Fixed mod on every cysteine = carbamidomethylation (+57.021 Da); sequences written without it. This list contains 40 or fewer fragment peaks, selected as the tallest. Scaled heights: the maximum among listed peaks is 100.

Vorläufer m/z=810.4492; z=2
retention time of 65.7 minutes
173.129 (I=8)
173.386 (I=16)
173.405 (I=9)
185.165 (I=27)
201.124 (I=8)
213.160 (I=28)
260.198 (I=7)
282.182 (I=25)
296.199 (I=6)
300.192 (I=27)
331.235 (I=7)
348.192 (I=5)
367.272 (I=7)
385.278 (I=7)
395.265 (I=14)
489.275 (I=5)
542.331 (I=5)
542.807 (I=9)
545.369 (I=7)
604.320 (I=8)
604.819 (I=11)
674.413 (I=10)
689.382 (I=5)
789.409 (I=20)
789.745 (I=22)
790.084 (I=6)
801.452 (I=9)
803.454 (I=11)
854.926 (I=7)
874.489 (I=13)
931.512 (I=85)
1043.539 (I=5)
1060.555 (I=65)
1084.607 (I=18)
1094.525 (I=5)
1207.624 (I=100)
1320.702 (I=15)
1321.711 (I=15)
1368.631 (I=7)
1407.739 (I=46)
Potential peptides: {"VLSIFEGAEETLALK": 0.99}
Molecular formula: C74H122N16O24
Monoisotopic mass: 1618.8818 Da
Mass error: +1.3 ppm
Explained intensity: 78%
Bonds covered: 11 of 14
Protein match: Acyl-CoA dehydrogenase (mmgC2, A0A0D8FX33)
Residues: 496-510
Protein's organism: Ferrimicrobium acidiphilum
Precursor neutral mass: 1618.884 Da
Residues the ladder does not order: V1-L2, T11-L12, L14-K15
Fragment ions: 1207.624 = y11 | 931.512 = y9 | 1060.555 = y10 | 1407.739 = y13 | 213.160 = b2 | 300.192 = b3 | 185.165 = a2 | 282.182 = b3-H2O | 1321.711 = y12 13C | 1320.702 = y12 | 395.265 = b4-H2O | 874.489 = y8 | 803.454 = y7 | 604.819 = y11^2 13C | 674.413 = y6 | 801.452 = precursor-H2O^2 | 173.129 = int LS-CO | 604.320 = y11^2 | 201.124 = int LS | 331.235 = y3 | 260.198 = y2 | 545.369 = y5 | 348.192 = int SIF | 542.331 = b5-H2O

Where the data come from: Taxon: Ferrimicrobium acidiphilum DSM 19497. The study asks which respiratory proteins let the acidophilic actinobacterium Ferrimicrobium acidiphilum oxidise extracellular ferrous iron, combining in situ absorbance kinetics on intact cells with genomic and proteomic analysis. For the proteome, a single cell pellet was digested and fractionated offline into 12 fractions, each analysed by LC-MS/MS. Experimental condition: run type: fraction series; strain: DSM 19497; material: cells; fraction: basic reverse phase fraction 01. Proteolysis was carried out with trypsin. Measured on Orbitrap Fusion (HCD).